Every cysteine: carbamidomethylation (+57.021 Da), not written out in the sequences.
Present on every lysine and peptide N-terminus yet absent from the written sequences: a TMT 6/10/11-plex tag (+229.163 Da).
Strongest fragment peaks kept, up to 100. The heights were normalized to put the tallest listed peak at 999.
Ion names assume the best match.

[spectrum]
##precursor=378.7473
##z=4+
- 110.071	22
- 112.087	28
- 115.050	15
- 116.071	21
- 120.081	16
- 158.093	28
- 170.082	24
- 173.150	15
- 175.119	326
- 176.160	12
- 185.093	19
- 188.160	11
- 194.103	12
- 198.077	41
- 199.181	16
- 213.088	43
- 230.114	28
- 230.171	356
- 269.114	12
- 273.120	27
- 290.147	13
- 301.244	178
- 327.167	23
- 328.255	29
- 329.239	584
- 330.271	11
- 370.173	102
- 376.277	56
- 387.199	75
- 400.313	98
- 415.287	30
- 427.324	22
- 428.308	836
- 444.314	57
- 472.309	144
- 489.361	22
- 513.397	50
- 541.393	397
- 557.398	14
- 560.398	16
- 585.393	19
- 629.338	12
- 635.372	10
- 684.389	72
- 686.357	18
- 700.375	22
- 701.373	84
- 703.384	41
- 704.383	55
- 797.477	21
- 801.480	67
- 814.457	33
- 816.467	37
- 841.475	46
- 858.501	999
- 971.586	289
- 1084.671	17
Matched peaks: 175.119 y1, 290.147 y2, 387.199 y3, 194.103 y3(2+), 801.480 y5, 858.501 y6, 971.586 y7, 1084.671 y8, 329.239 b1, 428.308 b2, 541.393 b3, 158.093 y1-NH3, 273.120 y2-NH3, 370.173 y3-NH3, 841.475 y6-NH3, 301.244 a1, 400.313 a2, 513.397 a3, 115.050 internal-GG, 185.093 internal-PD-CO, 213.088 internal-PD, 415.287 internal-GK, 472.309 internal-GGK, 585.393 internal-IGGK, 112.087 immonium R-NH3, 230.171 whole tag
Proposed peptides: {"VVLIGGKPDR": "99%"}
Modified residues: only the fixed ones
Elemental formula: C63[13C]8H124N16[15N]2O17
Cleavages seen: 8 of 9
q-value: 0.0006
Protein: Heterogeneous nuclear ribonucleoprotein K (HNRNPK, P61978)
Organism: Homo sapiens

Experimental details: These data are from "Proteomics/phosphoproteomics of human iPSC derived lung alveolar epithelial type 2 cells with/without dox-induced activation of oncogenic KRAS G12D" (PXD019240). Species: Homo sapiens. Sample conditions: strain: iPSC line with NKX2-1 GFP and SFTPC tdTomato reporters; material: iPSC-derived alveolar epithelial type 2 cells; genotype: doxycycline-inducible KRAS G12D in AAVS1; extract: whole proteome; tmt mix: doxycycline vs vehicle. enzyme=trypsin. The mass spectrometer used for acquisition was Q Exactive HF-X. The software merged each recognised isotope cluster into one peak at charge 1.